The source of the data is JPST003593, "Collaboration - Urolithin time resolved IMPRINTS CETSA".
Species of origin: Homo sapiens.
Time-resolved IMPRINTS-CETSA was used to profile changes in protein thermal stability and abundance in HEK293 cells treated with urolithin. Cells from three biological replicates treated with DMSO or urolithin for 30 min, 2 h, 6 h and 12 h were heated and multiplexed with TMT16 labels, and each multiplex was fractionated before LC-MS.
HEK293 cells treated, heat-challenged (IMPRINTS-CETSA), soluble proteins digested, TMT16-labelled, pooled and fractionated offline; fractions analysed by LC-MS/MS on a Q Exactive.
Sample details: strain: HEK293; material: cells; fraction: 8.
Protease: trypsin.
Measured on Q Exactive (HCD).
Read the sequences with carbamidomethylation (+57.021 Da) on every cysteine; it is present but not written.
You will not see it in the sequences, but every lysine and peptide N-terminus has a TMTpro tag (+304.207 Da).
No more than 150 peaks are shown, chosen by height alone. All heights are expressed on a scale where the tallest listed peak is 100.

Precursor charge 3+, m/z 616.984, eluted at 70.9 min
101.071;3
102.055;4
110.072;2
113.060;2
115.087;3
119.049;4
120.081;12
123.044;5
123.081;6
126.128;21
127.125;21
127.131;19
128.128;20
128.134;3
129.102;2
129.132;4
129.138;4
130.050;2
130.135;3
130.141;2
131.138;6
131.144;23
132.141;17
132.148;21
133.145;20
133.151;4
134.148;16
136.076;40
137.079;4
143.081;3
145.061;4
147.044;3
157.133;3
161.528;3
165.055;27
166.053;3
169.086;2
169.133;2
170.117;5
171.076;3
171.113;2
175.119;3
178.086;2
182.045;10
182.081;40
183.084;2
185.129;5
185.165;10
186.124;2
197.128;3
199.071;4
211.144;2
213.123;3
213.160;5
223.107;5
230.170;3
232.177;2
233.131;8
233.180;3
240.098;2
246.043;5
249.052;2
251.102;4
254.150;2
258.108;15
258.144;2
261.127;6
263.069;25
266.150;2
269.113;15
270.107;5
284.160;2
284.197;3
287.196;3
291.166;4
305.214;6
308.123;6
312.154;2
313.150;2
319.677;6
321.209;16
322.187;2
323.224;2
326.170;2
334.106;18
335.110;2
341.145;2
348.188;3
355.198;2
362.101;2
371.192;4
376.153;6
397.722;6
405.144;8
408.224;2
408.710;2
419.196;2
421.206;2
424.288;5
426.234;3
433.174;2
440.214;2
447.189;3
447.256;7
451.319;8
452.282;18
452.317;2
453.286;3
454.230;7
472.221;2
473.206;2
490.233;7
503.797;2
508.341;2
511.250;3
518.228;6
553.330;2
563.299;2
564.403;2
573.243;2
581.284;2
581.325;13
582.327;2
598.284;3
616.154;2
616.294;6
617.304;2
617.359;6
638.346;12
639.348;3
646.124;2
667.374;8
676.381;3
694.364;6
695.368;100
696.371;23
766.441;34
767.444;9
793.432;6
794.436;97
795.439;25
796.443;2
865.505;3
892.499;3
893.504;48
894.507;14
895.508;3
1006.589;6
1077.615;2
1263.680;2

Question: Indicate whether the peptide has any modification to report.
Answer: Yes, this peptide has oxidation on M11.

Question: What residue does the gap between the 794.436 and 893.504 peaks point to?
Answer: The gap is 99.068, which matches valine (V), residue mass 99.068.

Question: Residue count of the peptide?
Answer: A total of 15 residues.

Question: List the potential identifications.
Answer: FEGGVVIAADM[Oxidation]LGSY [confident]

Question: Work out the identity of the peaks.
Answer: {"695.368": "b4", "794.436": "b5", "893.504": "b6", "136.076": "imm. Y", "182.081": "y1", "766.441": "a5", "795.439": "b5 13C", "263.069": "internal-DM[Oxidation]", "696.371": "b4 13C", "131.144": "tag reporter", "126.128": "tag reporter", "132.148": "tag reporter", "127.125": "tag reporter", "128.128": "tag reporter", "133.145": "tag reporter", "127.131": "tag reporter", "334.106": "internal-ADM[Oxidation]", "452.282": "b1", "132.141": "tag reporter", "134.148": "tag reporter", "258.108": "internal-AAD", "269.113": "y2", "894.507": "b6 13C", "581.325": "b2", "638.346": "b3", "120.081": "imm. F", "185.165": "internal-VI-CO", "767.444": "a5 13C", "233.131": "internal-M[Oxidation]L-CO", "405.144": "internal-AADM[Oxidation]", "667.374": "a4", "305.214": "whole tag", "131.138": "tag reporter", "308.123": "y3-H2O", "1006.589": "b7", "261.127": "internal-M[Oxidation]L", "376.153": "internal-DM[Oxidation]L", "213.160": "internal-VI", "424.288": "a1", "185.129": "internal-IA", "133.151": "tag reporter", "129.132": "tag reporter", "251.102": "y2-H2O", "102.055": "imm. E", "371.192": "internal-IAAD", "145.061": "internal-GS", "129.138": "tag reporter", "137.079": "imm. Y 13C", "453.286": "b1 13C", "128.134": "tag reporter", "865.505": "a6", "143.081": "internal-AA", "447.189": "internal-ADM[Oxidation]L", "157.133": "internal-IA-CO", "639.348": "b3 13C", "130.135": "tag reporter", "284.197": "internal-VIA", "895.508": "b6 13C2", "115.087": "internal-AA-CO", "258.144": "internal-LGS", "796.443": "b5 13C2", "130.141": "tag reporter", "183.084": "y1 13C", "582.327": "b2 13C", "171.113": "internal-LG", "553.330": "a2", "433.174": "internal-DM[Oxidation]LG", "421.206": "y4-H2O", "335.110": "internal-ADM[Oxidation] 13C", "1263.680": "b10"}

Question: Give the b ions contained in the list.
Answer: b1, b2, b3, b4, b5, b6, b7 and b10.

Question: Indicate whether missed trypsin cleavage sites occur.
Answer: Missed cleavages: none.